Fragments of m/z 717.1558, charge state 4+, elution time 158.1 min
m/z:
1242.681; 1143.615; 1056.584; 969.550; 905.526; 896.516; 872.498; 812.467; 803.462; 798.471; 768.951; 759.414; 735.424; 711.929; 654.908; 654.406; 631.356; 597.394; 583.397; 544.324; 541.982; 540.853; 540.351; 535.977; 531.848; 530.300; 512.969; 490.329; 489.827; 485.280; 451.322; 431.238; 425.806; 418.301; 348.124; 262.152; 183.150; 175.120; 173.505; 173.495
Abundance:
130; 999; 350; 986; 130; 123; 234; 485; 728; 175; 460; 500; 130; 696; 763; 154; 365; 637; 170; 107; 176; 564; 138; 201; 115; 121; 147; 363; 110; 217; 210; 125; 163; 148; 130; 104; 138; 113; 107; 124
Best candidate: (tmtpro)-LK(tmtpro)ETIDNNSVSSPLQSLQQR - 99%
Modified residues: a TMTpro tag on the N-terminus and a TMTpro tag on K2
Chemical formula: C110[13C]14H211N31[15N]4O41
Theoretical neutral mass: 2864.5853 Da
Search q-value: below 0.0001
Protein: Eukaryotic translation initiation factor 3 subunit E (Eif3e, P60229)
Organism: Mus musculus
Residues whose order the peaks leave open: none
Fragment matches:
175.120 y1 +R
431.238 y3 +QQ
544.324 y4 +L
631.356 y5 +S
759.414 y6 +Q
872.498 y7 +L
969.550 y8 +P
485.280 y8++
1056.584 y9 +S
1143.615 y10 +S
1242.681 y11 +V
418.301 b1 +(tmtpro)-L
425.806 b2++ +K(tmtpro)
490.329 b3++ +E
540.853 b4++ +T
597.394 b5++ +I
654.908 b6++ +D
711.929 b7++ +N
768.951 b8++ +N
812.467 b9++ +S
905.526 b11++ +VS
531.848 b4-H2O++
803.462 b9-H2O++
896.516 b11-H2O++

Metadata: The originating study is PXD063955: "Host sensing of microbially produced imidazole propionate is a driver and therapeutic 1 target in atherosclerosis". The sample was obtained from Mus musculus. The protease here was trypsin. Spectra were acquired by HCD fragmentation; the instrument was Orbitrap Fusion.